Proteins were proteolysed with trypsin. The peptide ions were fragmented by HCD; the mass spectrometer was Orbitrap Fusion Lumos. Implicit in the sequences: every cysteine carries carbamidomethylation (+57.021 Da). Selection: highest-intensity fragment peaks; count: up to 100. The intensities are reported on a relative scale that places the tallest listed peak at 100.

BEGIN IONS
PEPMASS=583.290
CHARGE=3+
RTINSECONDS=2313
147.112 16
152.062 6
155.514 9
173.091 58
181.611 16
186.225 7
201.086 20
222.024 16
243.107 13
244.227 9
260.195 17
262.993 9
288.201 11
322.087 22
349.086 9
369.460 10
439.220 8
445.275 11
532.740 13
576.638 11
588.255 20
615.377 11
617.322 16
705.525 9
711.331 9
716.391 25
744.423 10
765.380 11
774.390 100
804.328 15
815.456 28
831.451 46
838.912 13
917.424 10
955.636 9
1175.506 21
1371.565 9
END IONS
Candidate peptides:
- AESARECISENQILK	0.99
Elemental formula: C71H122N22O27S
Share of listed intensity explained: 51%
Backbone bonds with an ion: 8 of 14
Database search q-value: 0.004
Order not fixed by the main ion series: S3-C7, N11-I13
Labelled peaks:
- y1, 147.112
- y2, 260.195
- y5, 615.377
- y6, 744.423
- y7, 831.451
- y13²⁺, 774.390
- y14²⁺, 838.912
- b2, 201.086
- b7, 804.328
- y13-H2O²⁺, 765.380
- a2, 173.091
- int NQ, 243.107